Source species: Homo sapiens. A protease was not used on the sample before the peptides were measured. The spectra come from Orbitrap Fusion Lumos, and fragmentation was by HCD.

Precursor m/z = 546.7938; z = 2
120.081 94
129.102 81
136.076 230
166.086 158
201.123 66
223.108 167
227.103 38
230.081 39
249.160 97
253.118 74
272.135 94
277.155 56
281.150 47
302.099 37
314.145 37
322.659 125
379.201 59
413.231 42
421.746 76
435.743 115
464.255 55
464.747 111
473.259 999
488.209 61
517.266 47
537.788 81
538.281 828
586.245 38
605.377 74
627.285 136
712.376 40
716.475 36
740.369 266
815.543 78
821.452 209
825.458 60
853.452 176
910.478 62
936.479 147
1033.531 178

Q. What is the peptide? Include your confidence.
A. RDSERLIGF
Certainty: very strong

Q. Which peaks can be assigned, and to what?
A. 120.081 F immonium; 166.086 y1; 223.108 y2; 272.135 b2; 314.145 b5-NH3++; 322.659 b5++; 379.201 b6++; 435.743 b7++; 464.255 b8++; 488.209 b4; 537.788 prec-H2O++; 538.281 prec-NH3++; 605.377 y5; 627.285 b5-NH3; 740.369 b6-NH3; 821.452 y7; 853.452 b7-NH3; 910.478 b8-NH3; 936.479 y8

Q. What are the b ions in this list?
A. b2, b4, b5, b6, b7 and b8.

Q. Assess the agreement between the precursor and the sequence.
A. The calculated m/z equals 546.7935; accordingly, the error equals +0.6 ppm.

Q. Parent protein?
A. H(+)/Cl(-) exchange transporter 4 (CLCN4, P51793), residues 640 to 648.

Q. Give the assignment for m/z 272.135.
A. What appears at m/z 272.135 is b2, namely the first 2 residues (RD), charge 1+.